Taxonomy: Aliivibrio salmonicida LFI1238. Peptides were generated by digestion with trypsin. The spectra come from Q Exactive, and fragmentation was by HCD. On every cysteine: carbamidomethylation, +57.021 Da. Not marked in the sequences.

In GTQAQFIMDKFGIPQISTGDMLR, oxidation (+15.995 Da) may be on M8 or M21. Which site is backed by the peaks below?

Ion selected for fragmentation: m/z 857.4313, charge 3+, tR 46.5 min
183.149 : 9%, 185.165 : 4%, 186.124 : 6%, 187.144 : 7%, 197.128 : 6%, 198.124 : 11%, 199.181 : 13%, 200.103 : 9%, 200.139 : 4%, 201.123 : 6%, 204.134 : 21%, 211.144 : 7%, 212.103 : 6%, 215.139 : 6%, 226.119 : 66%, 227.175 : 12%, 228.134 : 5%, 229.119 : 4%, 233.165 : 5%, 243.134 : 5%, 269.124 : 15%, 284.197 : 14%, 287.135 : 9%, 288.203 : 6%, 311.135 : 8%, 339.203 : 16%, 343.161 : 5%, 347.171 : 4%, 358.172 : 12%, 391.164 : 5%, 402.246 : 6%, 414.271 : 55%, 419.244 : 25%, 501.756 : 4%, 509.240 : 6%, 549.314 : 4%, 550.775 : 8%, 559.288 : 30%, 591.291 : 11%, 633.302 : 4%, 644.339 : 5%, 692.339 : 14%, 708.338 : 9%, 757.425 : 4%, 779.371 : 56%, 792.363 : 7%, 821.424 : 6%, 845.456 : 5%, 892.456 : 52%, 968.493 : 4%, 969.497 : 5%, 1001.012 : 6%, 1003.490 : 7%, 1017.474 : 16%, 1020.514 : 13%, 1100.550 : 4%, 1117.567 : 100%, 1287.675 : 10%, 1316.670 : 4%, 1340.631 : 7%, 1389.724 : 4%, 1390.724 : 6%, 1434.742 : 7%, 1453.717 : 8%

The answer is M8, corresponding to GTQAQFIM[Oxidation]DKFGIPQISTGDMLR. M8 fits y7 at 779.371, y8 at 892.456 and y10 at 1117.567; the alternative, M21, fails to.

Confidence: 0.99
Fragment ions:
288.203  y2
419.244  y3
591.291  y5
692.339  y6
779.371  y7
892.456  y8
1020.514  y9
1117.567  y10
559.288  y10^2
1287.675  y12
644.339  y12^2
1434.742  y13
969.497  y17^2
287.135  b3
358.172  b4
633.302  b6
1340.631  b12
1453.717  b13
1003.490  y9-NH3
501.756  y9-H2O^2
1100.550  y10-NH3
550.775  y10-NH3^2
269.124  b3-H2O
1389.724  b13-CH4SO
183.149  int(IP-CO)
198.124  int(PQ-CO)
200.103  int(QA)
201.123  int(IS)
211.144  int(IP)
226.119  int(PQ)
339.203  int(IPQ)
347.171  int(AQF)
391.164  int(M[Oxidation]DK)
1390.724  b13-CH4SO 13C